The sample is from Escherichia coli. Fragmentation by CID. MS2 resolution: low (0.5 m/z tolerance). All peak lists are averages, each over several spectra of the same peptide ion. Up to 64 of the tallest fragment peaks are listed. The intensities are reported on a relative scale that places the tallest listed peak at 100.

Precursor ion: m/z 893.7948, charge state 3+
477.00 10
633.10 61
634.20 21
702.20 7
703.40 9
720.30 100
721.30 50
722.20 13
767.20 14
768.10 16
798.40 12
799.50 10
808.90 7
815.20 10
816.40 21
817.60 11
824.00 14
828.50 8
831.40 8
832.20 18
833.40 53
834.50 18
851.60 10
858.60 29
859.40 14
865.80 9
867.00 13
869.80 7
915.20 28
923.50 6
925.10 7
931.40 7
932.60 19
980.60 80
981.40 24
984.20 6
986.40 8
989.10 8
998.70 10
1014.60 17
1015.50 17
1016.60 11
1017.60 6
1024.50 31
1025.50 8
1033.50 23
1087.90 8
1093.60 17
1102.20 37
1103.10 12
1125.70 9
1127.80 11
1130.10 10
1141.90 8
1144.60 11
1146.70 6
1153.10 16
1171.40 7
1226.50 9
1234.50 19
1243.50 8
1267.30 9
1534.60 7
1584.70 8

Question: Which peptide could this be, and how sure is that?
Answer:
1) VLYTPEIAENQQM(ox)ISLLSPFQNK | firm

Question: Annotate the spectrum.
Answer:
633.10 → y(5)
634.20 → y(5) isotope
703.40 → b(6)
720.30 → y(6)
721.30 → y(6) isotope
798.40 → b(7)-18
816.40 → b(7)
817.60 → b(7) isotope
833.40 → y(7)
834.50 → y(7) isotope
858.60 → b(15)-18^2
923.50 → y(16)-18^2
932.60 → y(16)^2
980.60 → b(17)^2
989.10 → y(17)^2
1024.50 → b(18)^2
1033.50 → y(9)
1102.20 → y(19)^2
1146.70 → y(10)
1234.50 → y(21)^2
1267.30 → b(22)^2